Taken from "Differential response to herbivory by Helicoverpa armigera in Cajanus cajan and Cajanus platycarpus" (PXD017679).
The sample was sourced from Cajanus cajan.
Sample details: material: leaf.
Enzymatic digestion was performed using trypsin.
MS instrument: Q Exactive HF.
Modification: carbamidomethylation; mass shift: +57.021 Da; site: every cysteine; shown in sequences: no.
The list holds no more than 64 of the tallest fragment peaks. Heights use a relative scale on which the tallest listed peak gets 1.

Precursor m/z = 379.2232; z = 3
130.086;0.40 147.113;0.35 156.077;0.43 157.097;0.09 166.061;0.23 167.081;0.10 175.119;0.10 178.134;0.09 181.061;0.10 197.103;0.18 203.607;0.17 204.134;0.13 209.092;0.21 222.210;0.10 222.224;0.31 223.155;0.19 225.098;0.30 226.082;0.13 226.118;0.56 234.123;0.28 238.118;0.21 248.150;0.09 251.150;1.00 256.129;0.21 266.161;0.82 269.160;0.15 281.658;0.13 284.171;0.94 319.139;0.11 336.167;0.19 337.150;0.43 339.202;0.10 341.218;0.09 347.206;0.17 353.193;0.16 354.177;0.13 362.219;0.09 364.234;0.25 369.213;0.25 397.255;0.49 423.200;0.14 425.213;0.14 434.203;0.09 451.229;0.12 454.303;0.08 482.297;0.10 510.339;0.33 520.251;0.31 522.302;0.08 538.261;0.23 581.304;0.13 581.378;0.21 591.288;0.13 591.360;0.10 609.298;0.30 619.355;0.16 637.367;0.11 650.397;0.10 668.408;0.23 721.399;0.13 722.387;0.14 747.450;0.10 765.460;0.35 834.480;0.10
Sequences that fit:
* QNKPSALLHK	very strong
Mods: none; Molecular formula: C50H86N16O14; Precursor error: -2.8 ppm; Explained intensity: 63%; Bond coverage: 7 of 9; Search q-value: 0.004; Residues whose order the peaks leave open: Q1-K3
Peak identities:
130.086	y1-NH3
147.113	y1
223.155	int(LH-CO)
225.098	b2-H2O
226.082	b2-NH3
226.118	b4-NH3 2+
238.118	int(PSA-H2O)
251.150	int(LH)
256.129	int(PSA)
266.161	y2-H2O
284.171	y2
353.193	b3-H2O
354.177	b3-NH3
364.234	int(LLH)
369.213	int(PSAL)
397.255	y3
451.229	b4-NH3
482.297	int(PSALL)
510.339	y4
538.261	b5-NH3
581.378	y5
609.298	b6-NH3
619.355	int(PSALLH)
650.397	y6-H2O
668.408	y6
721.399	b7-H2O
722.387	b7-NH3
747.450	y7-H2O
765.460	y7
834.480	b8-H2O